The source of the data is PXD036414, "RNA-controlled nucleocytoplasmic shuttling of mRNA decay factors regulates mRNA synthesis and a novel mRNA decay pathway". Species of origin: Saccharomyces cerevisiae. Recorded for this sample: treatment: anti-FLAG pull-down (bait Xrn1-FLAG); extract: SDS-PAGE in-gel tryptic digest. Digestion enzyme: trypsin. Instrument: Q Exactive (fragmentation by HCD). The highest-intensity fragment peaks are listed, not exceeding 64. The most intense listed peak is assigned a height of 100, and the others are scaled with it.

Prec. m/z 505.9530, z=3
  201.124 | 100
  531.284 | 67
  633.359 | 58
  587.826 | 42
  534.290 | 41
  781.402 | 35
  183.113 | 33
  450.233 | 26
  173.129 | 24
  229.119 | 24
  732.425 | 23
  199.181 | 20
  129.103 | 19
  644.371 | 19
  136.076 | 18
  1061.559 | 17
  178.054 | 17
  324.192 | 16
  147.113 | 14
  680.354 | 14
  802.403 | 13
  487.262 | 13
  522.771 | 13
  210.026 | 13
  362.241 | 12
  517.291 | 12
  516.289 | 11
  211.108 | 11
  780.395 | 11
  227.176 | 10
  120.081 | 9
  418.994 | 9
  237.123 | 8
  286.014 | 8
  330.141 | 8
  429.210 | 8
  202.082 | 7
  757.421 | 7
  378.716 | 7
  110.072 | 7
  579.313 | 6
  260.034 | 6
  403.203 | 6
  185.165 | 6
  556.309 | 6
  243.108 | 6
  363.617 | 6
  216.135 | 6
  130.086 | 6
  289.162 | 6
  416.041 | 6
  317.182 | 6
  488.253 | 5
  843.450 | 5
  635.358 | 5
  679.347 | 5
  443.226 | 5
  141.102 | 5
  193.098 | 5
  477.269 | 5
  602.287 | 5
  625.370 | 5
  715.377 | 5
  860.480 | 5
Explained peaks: 147.11 [y1+ +K], 362.24 [y3+ +SK], 477.27 [y4+ +D], 534.29 [y5+ +G], 633.36 [y6+ +V], 317.18 [y6++], 732.43 [y7+ +V], 860.48 [y8+ +Q], 1061.56 [y10+ +SN], 531.28 [y10++], 587.83 [y11++ +L], 644.37 [y12++ +L], 229.12 [b2+ +EV], 129.10 [y1-H2O+], 130.09 [y1-NH3+], 522.77 [y10-NH3++], 579.31 [y11-NH3++], 635.36 [y12-H2O++], 211.11 [b2-H2O+], 324.19 [b3-H2O+], 201.12 [a2+], 199.18 [internal LL-CO], 202.08 [internal SN], 216.14 [internal SK], 227.18 [internal LL], 243.11 [internal NQ], 330.14 [internal SNQ], 429.21 [internal SNQV], 443.23 [internal LSNQ]
Match: EVLLSNQVVGDSKK
Probability: 99%
Other contenders: none found
Modifications: none | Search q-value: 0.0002 | Order not fixed by the main ion series: E1-V2, S5-N6, S12-K13